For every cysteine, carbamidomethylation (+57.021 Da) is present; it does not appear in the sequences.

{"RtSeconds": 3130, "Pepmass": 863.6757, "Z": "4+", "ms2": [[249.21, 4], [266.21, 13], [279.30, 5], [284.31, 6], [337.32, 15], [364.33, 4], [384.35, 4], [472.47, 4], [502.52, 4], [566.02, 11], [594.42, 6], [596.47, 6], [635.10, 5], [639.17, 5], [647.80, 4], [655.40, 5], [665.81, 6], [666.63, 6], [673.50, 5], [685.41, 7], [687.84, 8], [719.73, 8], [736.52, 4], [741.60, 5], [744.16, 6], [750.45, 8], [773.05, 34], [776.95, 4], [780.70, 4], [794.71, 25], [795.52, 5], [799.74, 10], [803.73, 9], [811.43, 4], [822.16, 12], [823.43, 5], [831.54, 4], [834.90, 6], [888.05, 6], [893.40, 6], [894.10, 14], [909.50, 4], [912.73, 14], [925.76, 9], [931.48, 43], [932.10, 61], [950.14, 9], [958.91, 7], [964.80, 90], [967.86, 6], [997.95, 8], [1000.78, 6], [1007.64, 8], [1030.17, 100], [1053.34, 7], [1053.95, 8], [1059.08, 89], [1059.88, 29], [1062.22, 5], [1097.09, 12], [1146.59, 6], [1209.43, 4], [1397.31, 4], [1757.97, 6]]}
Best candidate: YLSPVVGGSQAQHLDNPELDAEASSPDLQTRR at M+1 (20%) / YLSPVVGGSQ(+0.98)AQHLDNPELDAEASSPDLQTRR (20%) / YLSPVVGGSQAQ(+0.98)HLDNPELDAEASSPDLQTRR (20%) / YLSPVVGGSQAQHLDN(+0.98)PELDAEASSPDLQTRR (15%)
Ion assignments for the first candidate: y5^2 = 337.32; y10^2 = 566.02; b8 = 773.05; y26^3 = 931.48; y17^2 = 950.14; y27^3 = 964.80; y18^2 = 1007.64; y29^3 = 1030.17; y9 or b11 = 1059.08

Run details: Source organism: Sus scrofa domesticus. Conditions of this sample: strain: Pietrain; material: epididymal spermatozoa; health: mature fertile; fraction: gel band 17; extract: SDS extraction, SDS-PAGE in-gel tryptic digest. The proteins underwent trypsin digestion. Which instrument and fragmentation? LTQ Orbitrap Velos and CID. Expect fragment mass errors of up to 0.5 m/z.